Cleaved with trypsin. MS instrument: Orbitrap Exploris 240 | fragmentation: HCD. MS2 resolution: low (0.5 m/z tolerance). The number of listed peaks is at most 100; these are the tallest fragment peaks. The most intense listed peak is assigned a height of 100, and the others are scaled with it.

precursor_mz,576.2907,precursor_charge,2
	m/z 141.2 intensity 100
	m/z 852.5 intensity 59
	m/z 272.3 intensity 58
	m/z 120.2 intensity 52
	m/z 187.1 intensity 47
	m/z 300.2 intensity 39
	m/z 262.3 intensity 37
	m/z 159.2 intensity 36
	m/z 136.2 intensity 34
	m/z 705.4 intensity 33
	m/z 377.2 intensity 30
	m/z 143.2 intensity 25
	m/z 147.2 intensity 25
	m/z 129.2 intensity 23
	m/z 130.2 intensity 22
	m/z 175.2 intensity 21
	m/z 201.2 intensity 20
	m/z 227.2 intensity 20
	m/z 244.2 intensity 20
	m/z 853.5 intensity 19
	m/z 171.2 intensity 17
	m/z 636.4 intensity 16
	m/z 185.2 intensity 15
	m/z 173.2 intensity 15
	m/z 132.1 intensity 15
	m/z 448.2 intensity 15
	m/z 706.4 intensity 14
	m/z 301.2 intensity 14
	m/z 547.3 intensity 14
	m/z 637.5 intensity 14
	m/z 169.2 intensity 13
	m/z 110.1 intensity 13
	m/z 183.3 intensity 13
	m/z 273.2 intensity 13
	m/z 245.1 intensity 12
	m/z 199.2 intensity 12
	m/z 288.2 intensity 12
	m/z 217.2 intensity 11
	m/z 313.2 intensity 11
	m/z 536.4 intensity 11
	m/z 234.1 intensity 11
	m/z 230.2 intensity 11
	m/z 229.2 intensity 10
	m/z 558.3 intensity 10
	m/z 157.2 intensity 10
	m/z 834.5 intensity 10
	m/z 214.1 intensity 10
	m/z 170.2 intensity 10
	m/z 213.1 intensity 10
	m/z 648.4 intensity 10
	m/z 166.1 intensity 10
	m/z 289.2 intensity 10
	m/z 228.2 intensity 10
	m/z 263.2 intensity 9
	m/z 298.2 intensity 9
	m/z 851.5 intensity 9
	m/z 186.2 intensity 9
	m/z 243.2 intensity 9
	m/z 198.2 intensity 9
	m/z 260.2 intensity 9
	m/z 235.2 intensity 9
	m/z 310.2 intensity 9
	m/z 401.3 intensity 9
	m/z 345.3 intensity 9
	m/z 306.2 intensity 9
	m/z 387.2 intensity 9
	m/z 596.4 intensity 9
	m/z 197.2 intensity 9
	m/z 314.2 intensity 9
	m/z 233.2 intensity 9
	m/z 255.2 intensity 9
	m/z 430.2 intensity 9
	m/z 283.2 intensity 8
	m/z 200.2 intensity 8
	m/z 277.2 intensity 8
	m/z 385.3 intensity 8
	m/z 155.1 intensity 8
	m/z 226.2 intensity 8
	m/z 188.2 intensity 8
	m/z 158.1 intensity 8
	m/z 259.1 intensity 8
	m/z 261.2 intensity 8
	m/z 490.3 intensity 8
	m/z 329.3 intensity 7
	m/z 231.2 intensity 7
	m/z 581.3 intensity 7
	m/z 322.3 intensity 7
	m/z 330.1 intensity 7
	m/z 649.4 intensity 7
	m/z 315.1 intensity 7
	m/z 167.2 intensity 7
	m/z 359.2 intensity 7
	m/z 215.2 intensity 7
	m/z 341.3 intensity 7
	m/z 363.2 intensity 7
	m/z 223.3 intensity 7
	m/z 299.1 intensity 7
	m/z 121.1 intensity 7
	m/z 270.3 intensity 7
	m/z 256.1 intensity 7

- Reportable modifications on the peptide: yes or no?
  No, none to report.

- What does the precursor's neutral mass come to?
  It is 1150.567 Da, since (m/z − 1.00728) × 2 gives that value.

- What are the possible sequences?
  LWFGTGIDDK
Conf.: very high

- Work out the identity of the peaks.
  120.2  immonium F
129.2  y1-H2O
147.2  y1
159.2  immonium W
244.2  y2-H2O
262.3  y2
272.3  a2
300.2  b2
359.2  y3-H2O
377.2  y3
490.3  y4
547.3  y5
648.4  y6
705.4  y7
706.4  y7 13C
852.5  y8
853.5  y8 13C

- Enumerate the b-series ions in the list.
  b2.

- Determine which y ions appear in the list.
  y1, y2, y3, y4, y5, y6, y7 and y8.

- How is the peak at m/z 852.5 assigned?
  Ion y8 is the peak at m/z 852.5: the last 8 residues (FGTGIDDK), charge 1+.

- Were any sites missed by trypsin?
  Missed cleavages: none.